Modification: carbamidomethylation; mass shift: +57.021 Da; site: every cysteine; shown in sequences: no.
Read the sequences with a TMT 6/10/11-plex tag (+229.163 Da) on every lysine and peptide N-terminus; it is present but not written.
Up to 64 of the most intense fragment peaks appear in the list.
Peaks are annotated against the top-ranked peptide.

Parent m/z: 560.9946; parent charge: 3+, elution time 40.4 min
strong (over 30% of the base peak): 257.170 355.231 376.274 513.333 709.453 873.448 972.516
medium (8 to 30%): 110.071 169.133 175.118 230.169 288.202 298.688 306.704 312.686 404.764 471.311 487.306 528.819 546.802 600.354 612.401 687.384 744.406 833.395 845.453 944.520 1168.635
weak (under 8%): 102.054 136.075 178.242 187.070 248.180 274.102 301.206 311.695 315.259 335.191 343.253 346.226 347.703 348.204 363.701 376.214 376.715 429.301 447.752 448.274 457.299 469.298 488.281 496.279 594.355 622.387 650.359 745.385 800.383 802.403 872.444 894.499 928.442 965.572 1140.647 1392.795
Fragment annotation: 102.054 = imm. E | 110.071 = imm. H | 187.070 = GE internal | 230.169 = tag ion | 257.170 = y2++ | 274.102 = ESG internal | 306.704 = y3++ | 315.259 = a1 | 343.253 = b1 | 355.231 = y4++ | 376.274 = y1 | 404.764 = y5++ | 471.311 = b2 | 513.333 = y2 | 600.354 = b3 | 612.401 = y3 | 687.384 = b4 | 709.453 = y4 | 744.406 = b5 | 845.453 = a6 | 873.448 = b6 | 944.520 = a7 | 972.516 = b7 | 1140.647 = a9 | 1168.635 = b9
Leading candidate: LQESGEVPVHK
Est. probability: 99%
Modifications: only the fixed ones
Molecular formula: C69[13C]8H127N17[15N]2O22
Theoretical neutral mass: 1679.9612 Da
Precursor error: +0.4 ppm
Matched intensity: 71%
Bonds covered: 10 of 10
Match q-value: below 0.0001
Source protein: Protein lin-7 homolog (LIN7A, A0ABI7X6I7)
Precursor neutral mass: 1679.962 Da
Order not fixed by the main ion series: none

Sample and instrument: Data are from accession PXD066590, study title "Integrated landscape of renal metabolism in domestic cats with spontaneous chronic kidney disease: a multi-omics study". Sample species: Felis catus. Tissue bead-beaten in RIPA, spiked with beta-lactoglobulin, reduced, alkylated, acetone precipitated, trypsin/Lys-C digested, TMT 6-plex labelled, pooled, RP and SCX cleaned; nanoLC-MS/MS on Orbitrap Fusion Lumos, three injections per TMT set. The protease used was trypsin. The instrument used was Orbitrap Fusion Lumos.